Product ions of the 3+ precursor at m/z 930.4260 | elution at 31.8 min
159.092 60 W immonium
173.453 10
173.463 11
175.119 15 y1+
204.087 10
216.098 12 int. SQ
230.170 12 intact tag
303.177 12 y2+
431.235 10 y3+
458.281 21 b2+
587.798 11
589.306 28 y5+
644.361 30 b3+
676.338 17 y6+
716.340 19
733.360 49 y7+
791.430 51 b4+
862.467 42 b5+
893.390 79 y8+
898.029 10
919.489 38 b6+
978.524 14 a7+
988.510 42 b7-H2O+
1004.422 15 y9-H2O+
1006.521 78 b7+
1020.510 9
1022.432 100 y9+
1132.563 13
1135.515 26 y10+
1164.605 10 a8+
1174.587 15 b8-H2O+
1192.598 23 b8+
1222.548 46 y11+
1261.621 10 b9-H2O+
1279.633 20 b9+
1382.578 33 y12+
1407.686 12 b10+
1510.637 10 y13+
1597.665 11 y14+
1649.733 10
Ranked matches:
- [TMT6plex]-VEWFAGSWSQC[Carbamidomethyl]SIEC[Carbamidomethyl]GSGTQQR: 99%
PTMs: a TMT 6/10/11-plex tag on the N-terminus, carbamidomethylation on C11 and carbamidomethylation on C15
Elemental formula: C116[13C]4H178N33[15N]O39S2
Precursor error: +0.9 ppm
Intensity explained: 90%
Source protein: Thrombospondin type-1 domain-containing protein 4 (THSD4, Q6ZMP0)
Organism: Homo sapiens

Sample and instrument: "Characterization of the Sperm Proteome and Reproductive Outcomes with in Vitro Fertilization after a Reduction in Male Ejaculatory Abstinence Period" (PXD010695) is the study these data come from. Taxon: Homo sapiens. Experimental condition: material: sperm from semen; clinical group: normal. Protease used: trypsin. Spectra were recorded on Orbitrap Fusion using HCD fragmentation.